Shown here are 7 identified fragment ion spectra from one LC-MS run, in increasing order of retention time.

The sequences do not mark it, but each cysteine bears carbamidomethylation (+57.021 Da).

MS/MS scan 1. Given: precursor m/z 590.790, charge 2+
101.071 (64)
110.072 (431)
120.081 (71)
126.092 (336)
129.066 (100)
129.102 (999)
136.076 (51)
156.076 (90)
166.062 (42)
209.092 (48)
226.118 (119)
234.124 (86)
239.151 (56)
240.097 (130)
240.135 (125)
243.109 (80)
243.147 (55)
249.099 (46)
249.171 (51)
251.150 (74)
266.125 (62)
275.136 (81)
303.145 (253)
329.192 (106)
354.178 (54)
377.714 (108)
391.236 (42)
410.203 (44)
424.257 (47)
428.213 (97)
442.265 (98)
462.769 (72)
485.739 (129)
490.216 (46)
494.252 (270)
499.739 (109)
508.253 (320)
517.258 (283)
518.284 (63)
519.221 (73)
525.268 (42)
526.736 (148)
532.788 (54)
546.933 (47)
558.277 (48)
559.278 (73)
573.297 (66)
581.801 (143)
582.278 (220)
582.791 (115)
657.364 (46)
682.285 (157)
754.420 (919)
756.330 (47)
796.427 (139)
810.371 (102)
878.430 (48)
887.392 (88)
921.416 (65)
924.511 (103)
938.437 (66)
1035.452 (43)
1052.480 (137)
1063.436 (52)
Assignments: 303.145 (y2) | 519.221 (y4) | 682.285 (y5) | 810.371 (y6) | 938.437 (y7) | 1052.480 (y8) | 526.736 (y8 2+) | 243.147 (b2) | 878.430 (b7) | 508.253 (b8 2+) | 921.416 (y7-NH3) | 1035.452 (y8-NH3) | 226.118 (b2-NH3) | 354.178 (b3-NH3) | 499.739 (b8-NH3 2+) | 582.278 (precursor-NH3 2+) | 101.071 (immonium Q) | 110.072 (immonium H) | 120.081 (immonium F) | 136.076 (immonium Y)
Interpretation: KNQKYSEHF
Confidence: 99%
Competing matches: nothing close
Explained intensity: 31%; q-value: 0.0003; Species: Homo sapiens

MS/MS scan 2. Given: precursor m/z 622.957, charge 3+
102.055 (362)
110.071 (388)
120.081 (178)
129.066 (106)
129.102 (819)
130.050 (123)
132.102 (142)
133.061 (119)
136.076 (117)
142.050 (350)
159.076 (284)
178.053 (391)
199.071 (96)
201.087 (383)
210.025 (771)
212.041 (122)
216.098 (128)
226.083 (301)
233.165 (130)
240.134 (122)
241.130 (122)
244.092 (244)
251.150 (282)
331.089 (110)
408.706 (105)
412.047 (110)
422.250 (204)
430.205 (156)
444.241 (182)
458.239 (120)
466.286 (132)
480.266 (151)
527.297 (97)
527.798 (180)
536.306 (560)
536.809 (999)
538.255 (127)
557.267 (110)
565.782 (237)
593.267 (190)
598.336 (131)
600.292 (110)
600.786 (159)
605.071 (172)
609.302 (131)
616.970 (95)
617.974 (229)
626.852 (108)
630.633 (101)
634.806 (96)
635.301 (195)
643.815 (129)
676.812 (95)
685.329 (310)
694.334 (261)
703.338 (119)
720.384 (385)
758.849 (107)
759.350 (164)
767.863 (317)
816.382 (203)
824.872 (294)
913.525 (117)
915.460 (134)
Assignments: 598.336 (b5) | 408.706 (b7 2+) | 915.460 (b8) | 458.239 (b8 2+) | 565.782 (b10 2+) | 609.302 (b11 2+) | 703.338 (b13 2+) | 767.863 (b14 2+) | 824.872 (b15 2+) | 201.087 (y2-H2O) | 241.130 (b2-NH3) | 466.286 (b4-NH3) | 557.267 (b10-NH3 2+) | 600.292 (b11-H2O 2+) | 600.786 (b11-NH3 2+) | 643.815 (b12-H2O 2+) | 694.334 (b13-H2O 2+) | 758.849 (b14-H2O 2+) | 759.350 (b14-NH3 2+) | 816.382 (b15-NH3 2+) | 102.055 (immonium E)
Interpretation: TRKPDSMVTNSSTENEA
Confidence: 99%
Competing matches: nothing close
Explained intensity: 27%; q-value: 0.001; Species: Homo sapiens

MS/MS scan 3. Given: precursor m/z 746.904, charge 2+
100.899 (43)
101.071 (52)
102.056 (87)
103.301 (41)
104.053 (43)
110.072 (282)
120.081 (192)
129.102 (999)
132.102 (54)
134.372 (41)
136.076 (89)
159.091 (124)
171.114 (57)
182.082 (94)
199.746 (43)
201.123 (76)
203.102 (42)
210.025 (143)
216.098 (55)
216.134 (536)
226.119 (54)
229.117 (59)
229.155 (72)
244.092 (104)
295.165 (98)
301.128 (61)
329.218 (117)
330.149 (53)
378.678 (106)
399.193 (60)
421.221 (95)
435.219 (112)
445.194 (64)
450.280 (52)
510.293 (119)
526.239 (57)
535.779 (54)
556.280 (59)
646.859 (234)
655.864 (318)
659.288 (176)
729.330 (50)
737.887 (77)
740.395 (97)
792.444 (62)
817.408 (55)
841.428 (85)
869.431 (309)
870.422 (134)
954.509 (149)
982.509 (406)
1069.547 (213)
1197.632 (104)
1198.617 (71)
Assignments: 182.082 (y1) | 295.165 (y2) | 510.293 (y4) | 659.288 (b5) | 378.678 (b6 2+) | 869.431 (b7) | 435.219 (b7 2+) | 982.509 (b8) | 1069.547 (b9) | 1197.632 (b10) | 655.864 (b11 2+) | 646.859 (b11-H2O 2+) | 102.056 (a1) | 737.887 (precursor-NH3 2+) | 329.218 (int. ISK) | 136.076 (immonium Y)
Interpretation: ERVCNPIISKLY selected as M+1
Confidence: 98%
Competing matches: nothing close
Explained intensity: 38%; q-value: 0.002; Species: Homo sapiens

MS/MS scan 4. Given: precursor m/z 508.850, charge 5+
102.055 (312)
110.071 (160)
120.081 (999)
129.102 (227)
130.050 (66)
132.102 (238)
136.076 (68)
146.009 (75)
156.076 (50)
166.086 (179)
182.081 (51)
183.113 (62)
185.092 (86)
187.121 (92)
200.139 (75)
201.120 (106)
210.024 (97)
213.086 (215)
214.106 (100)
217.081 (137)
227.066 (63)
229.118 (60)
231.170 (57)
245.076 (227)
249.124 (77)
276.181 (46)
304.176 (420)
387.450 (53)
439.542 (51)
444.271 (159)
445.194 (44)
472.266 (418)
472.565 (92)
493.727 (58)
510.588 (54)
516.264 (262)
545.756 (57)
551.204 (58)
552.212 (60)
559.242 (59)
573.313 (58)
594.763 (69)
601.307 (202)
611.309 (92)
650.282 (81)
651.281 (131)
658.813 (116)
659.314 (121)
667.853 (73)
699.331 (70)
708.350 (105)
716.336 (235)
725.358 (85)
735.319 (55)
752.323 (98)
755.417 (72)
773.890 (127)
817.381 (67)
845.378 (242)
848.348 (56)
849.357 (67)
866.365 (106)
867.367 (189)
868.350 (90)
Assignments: 132.102 (y1) | 231.170 (y2) | 611.309 (y11 2+) | 667.853 (y12 2+) | 773.890 (y14 2+) | 516.264 (y14 3+) | 304.176 (b2) | 201.120 (b3 2+) | 472.266 (b4) | 601.307 (b5) | 716.336 (b6) | 845.378 (b7) | 659.314 (b11 2+) | 276.181 (a2) | 444.271 (a4) | 573.313 (a5) | 817.381 (a7) | 185.092 (int. PD-CO) | 200.139 (int. AK) | 213.086 (int. PD) | 217.081 (int. ED-CO) | 227.066 (int. ED-H2O) | 229.118 (int. DL) | 245.076 (int. ED) | 102.055 (immonium E) | 110.071 (immonium H) | 120.081 (immonium F)
Interpretation: RFPAEDEFPDLSAHNNHMAKVL selected as M+2
Confidence: 99%
Competing matches: nothing close
Explained intensity: 63%; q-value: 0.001; Species: Homo sapiens

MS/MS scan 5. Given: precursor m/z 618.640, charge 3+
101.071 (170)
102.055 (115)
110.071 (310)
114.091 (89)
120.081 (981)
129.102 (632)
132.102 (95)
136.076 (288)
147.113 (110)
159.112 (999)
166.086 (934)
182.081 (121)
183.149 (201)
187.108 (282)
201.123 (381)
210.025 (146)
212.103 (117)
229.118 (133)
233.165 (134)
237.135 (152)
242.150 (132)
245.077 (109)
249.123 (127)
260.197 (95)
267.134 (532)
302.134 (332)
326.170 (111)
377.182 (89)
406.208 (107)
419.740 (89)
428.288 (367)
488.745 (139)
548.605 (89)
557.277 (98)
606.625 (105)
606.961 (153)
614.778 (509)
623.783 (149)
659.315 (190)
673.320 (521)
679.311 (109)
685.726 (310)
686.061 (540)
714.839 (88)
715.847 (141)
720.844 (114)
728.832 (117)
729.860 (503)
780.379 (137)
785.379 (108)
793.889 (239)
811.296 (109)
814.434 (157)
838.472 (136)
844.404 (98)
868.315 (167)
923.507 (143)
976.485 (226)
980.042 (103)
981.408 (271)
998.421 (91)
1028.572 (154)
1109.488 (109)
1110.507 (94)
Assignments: 166.086 (y1) | 267.134 (y2) | 811.296 (b6) | 868.315 (b7) | 981.408 (b8) | 1109.488 (b9) | 623.783 (b10 2+) | 673.320 (b11 2+) | 729.860 (b12 2+) | 793.889 (b13 2+) | 844.404 (b14 2+) | 249.123 (y2-H2O) | 377.182 (y3-H2O) | 614.778 (b10-H2O 2+) | 720.844 (b12-H2O 2+) | 785.379 (b13-NH3 2+) | 237.135 (int. HV) | 242.150 (int. LQ) | 101.071 (immonium Q) | 102.055 (immonium E) | 110.071 (immonium H) | 120.081 (immonium F) | 136.076 (immonium Y)
Interpretation: CDRYSEGIKHVLQTF selected as M+1
Confidence: 99%
Competing matches: nothing close
Explained intensity: 46%; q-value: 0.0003; Species: Homo sapiens

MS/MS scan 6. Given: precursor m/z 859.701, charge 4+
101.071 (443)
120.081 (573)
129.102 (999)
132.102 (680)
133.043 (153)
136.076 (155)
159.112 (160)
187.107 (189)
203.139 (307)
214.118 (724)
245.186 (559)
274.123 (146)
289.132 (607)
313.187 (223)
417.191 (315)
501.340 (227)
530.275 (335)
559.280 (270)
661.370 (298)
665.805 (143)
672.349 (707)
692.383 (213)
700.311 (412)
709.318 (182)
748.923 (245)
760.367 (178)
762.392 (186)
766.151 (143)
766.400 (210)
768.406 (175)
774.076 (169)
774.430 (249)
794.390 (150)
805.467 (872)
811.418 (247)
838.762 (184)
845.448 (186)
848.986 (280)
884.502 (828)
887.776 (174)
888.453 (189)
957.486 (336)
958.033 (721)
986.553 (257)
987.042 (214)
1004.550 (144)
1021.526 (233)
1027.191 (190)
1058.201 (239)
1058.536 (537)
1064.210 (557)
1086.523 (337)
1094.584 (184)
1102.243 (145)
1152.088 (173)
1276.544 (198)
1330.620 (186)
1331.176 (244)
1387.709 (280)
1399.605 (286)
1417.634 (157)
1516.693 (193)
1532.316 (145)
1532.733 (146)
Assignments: 132.102 (y1) | 245.186 (y2) | 501.340 (y4) | 661.370 (y5) | 1004.550 (y8) | 214.118 (b2) | 313.187 (b3) | 692.383 (b13 2+) | 748.923 (b14 2+) | 805.467 (b15 2+) | 848.986 (b16 2+) | 884.502 (b17 2+) | 958.033 (b18 2+) | 986.553 (b19 2+) | 1094.584 (b21 2+) | 1152.088 (b22 2+) | 768.406 (b22 3+) | 1331.176 (b25 2+) | 887.776 (b25 3+) | 1387.709 (b26 2+) | 1021.526 (b28 3+) | 1064.210 (b29 3+) | 159.112 (int. VS-CO) | 187.107 (int. VS) | 274.123 (int. IC) | 289.132 (int. CK) | 417.191 (int. CKQ) | 530.275 (int. ICKQ) | 101.071 (immonium Q) | 120.081 (immonium F) | 133.043 (immonium C(cam))
Interpretation: VNVSKGQVAKKEDLISAFGTDDQTEICKQIL selected as M+1
Confidence: 99%
Competing matches: nothing close
Explained intensity: 57%; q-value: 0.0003; Species: Homo sapiens

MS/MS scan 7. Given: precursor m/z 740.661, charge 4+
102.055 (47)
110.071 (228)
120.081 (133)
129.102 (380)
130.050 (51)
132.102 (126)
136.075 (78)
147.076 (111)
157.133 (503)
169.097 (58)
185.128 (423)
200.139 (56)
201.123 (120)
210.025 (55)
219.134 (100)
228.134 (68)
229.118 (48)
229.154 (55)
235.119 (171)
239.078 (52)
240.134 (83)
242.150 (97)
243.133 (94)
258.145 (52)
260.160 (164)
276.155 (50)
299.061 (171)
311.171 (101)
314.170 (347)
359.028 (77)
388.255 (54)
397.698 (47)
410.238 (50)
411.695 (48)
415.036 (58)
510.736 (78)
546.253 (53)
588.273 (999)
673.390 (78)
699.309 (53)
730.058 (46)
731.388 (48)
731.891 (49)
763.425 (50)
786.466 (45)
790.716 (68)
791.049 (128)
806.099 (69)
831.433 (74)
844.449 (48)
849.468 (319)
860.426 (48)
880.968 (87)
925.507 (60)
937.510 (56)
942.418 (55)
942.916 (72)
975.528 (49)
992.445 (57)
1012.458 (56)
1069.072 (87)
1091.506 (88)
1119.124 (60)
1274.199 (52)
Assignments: 132.102 (y1) | 260.160 (y2) | 673.390 (y6) | 786.466 (y7) | 849.468 (y25 3+) | 925.507 (y27 3+) | 185.128 (b2) | 314.170 (b3) | 937.510 (b19 2+) | 242.150 (y2-H2O) | 243.133 (y2-NH3) | 157.133 (a2) | 228.134 (int. AVG) | 240.134 (int. PAA) | 311.171 (int. PAAA) | 410.238 (int. PAAAV) | 102.055 (immonium E)
Interpretation: ALEVPAAAVGGEKRPEQAVEAVLGKEVQL selected as M+1
Confidence: 90%
Competing matches: nothing close
Explained intensity: 36%; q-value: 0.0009; Species: Homo sapiens

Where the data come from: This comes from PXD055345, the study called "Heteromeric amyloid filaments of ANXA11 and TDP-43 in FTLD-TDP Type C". Species: Homo sapiens. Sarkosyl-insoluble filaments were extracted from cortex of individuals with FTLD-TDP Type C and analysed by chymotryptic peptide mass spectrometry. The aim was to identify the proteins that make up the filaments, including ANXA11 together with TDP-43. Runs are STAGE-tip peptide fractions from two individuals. Sample details: material: prefrontal cortex, sarkosyl-insoluble filament extract; clinical group: FTLD-TDP type C; extract: sarkosyl-insoluble, chymotrypsin digest; fraction: 1. Protease: chymotrypsin. Mass spectrometer: Q Exactive Plus. Fragmentation method: HCD.